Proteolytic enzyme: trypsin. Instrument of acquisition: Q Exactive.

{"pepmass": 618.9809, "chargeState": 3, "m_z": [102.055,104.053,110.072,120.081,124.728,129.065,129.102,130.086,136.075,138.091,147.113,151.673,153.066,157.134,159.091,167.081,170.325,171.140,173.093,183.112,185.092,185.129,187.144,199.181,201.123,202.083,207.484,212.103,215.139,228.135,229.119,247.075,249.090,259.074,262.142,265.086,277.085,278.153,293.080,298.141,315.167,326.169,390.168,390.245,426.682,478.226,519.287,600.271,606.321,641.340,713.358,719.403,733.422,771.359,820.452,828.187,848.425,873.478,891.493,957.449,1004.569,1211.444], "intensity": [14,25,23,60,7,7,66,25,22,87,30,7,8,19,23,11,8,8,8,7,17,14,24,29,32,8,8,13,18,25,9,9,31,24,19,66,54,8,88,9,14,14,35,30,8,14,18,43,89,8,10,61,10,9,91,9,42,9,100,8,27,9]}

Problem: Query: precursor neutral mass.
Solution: A neutral mass of 1853.921 Da follows from (m/z − 1.00728) × 3.

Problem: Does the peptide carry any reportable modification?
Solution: Yes. To report: oxidation on M1 and oxidation on M7.

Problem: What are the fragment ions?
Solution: y1 at 147.11; y3 at 390.25; y4 at 519.29; y5 at 606.32; y6 at 719.40; y7 at 820.45; y8 at 891.49; y9 at 1004.57; b2 at 277.09; b3 at 390.17; y1-H2O at 129.10; y1-NH3 at 130.09; y8-H2O at 873.48; b2-H2O at 259.07; b3-CH4SO at 326.17; b5-NH3 at 600.27; a2 at 249.09; int(LA-CO) at 157.13; int(AT) at 173.09; int(LS-H2O) at 183.11; int(LA) at 185.13; int(TL-CO) at 187.14; int(LS) at 201.12; int(NS) at 202.08; int(TL) at 215.14; int(LN) at 228.14; int(LNS) at 315.17; imm. E at 102.06; imm. M at 104.05

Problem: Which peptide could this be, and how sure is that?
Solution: M(+15.99)EILNSM(+15.99)LATLSESRK
ID confidence: 99%

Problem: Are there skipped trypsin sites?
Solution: The sequence shows 1: after R15.

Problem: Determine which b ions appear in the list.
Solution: b2 and b3.